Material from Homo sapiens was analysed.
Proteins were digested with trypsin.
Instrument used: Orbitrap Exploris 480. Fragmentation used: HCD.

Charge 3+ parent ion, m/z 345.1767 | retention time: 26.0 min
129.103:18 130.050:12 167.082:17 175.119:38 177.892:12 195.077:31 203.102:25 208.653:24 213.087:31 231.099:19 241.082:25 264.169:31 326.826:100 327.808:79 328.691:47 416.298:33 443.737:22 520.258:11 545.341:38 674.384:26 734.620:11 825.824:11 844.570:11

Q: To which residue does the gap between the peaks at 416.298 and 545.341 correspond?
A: gap=129.043; residue=glutamate (E); residue mass=129.043

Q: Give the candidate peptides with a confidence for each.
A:
* EETEELKR, probability 99%

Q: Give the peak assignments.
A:
- 175.119: y1
- 208.653: y3^2
- 231.099: a2
- 241.082: b2-18
- 264.169: y4-18^2
- 328.691: y5-18^2
- 416.298: y3
- 443.737: y7-18^2
- 545.341: y4
- 674.384: y5